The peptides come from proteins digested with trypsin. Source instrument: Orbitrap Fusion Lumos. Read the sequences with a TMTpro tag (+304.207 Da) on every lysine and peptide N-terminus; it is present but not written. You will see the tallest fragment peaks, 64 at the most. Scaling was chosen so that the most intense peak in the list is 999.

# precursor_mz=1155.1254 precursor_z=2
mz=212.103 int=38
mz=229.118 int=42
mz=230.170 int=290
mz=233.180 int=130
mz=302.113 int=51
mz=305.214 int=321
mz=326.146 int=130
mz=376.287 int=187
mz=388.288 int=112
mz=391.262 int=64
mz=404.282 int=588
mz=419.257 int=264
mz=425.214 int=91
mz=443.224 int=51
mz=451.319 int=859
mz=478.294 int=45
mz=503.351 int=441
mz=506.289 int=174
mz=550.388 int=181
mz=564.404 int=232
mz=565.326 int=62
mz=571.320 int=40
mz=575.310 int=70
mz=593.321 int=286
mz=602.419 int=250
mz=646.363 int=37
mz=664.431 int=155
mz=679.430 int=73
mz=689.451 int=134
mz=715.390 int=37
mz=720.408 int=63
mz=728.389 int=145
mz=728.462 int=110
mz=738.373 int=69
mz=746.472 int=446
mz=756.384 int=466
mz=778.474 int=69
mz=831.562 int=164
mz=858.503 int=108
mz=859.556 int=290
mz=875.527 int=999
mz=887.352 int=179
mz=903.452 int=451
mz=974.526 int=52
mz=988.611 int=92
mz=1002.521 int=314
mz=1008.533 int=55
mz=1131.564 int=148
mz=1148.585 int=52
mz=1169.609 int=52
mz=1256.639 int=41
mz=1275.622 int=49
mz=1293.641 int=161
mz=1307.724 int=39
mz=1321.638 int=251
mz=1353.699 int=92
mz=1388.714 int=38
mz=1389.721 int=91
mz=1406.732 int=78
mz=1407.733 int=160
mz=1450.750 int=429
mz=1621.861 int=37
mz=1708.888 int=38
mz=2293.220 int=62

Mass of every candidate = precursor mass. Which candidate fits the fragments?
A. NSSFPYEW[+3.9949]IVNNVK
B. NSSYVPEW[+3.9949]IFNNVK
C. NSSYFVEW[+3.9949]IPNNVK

C fits best. Number of matched b and y ions: 7 for A, 8 for B and 15 for C.

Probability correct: 0.90
Fragment ions: 212.103: PN internal | 229.118: VE internal | 305.214: tag ion | 326.146: PNN internal | 391.262: a1 | 419.257: b1 | 425.214: PNNV internal | 451.319: y1 | 478.294: a2 | 506.289: b2 | 550.388: y2 | 565.326: a3 | 575.310: b3-H2O | 593.321: b3 | 664.431: y3 | 728.389: a4 | 738.373: b4-H2O | 756.384: b4 | 778.474: y4 | 858.503: y5-NH3 | 875.527: y5 | 903.452: b5 | 974.526: a6 | 988.611: y6 | 1002.521: b6 | 1131.564: b7 | 1293.641: a8 | 1307.724: y8 | 1321.638: b8